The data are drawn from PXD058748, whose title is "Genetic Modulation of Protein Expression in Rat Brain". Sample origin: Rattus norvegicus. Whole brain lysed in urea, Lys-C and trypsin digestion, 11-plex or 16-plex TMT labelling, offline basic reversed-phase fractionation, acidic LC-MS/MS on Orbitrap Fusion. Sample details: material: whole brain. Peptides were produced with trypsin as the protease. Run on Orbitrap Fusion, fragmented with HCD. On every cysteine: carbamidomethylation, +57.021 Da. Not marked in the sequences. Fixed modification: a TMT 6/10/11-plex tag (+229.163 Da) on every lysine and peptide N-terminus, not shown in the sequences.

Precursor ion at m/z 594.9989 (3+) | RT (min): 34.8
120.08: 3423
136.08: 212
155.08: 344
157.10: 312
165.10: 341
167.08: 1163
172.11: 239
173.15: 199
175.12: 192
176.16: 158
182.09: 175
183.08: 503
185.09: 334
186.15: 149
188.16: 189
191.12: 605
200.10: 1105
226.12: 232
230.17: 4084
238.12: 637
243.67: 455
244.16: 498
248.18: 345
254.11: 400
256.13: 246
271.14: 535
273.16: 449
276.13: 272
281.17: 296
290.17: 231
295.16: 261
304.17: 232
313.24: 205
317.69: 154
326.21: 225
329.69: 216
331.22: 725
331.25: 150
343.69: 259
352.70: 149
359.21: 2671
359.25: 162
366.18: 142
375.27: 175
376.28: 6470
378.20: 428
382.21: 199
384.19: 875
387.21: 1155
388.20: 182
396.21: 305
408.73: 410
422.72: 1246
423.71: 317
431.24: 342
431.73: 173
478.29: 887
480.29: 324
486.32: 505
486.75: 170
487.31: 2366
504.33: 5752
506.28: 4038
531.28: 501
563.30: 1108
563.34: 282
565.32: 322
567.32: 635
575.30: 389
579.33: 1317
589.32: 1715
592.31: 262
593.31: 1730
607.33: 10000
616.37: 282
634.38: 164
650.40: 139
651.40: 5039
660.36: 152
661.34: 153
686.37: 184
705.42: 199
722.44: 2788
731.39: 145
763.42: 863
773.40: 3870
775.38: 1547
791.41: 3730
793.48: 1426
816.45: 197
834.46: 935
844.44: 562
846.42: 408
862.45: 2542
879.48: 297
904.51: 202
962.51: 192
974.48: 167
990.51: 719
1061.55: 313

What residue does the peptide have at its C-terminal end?
Lysine, i.e. K.

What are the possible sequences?
EFTPSAQAAFQK 0.99

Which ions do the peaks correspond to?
{"y1": 376.28, "y2": 504.33, "y3": 651.40, "y3++": 326.21, "y4": 722.44, "y5": 793.48, "b1": 359.21, "b2": 506.28, "b3": 607.33, "b5": 791.41, "b6": 862.45, "b7": 990.51, "b8": 1061.55, "y1-NH3": 359.25, "y2-H2O": 486.32, "y2-NH3": 487.31, "y2-NH3++": 244.16, "y3-NH3": 634.38, "y3-NH3++": 317.69, "y4-NH3": 705.42, "y6-NH3": 904.51, "b4-H2O": 686.37, "b5-H2O": 773.40, "b6-H2O": 844.44, "a1": 331.22, "a2": 478.29, "a3": 579.33, "a5": 763.42, "a6": 834.46, "a7": 962.51, "prec-NH3+++": 589.32, "PS-CO internal": 157.10, "PS-H2O internal": 167.08, "AQ-CO internal": 172.11, "PS internal": 185.09, "AQ internal": 200.10, "PSA-H2O internal": 238.12, "PSA internal": 256.13, "AQA internal": 271.14, "FQ internal": 276.13, "PSAQ internal": 384.19, "F immonium": 120.08, "tag ion": 230.17}

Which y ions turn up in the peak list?
y1, y2, y3, y4 and y5.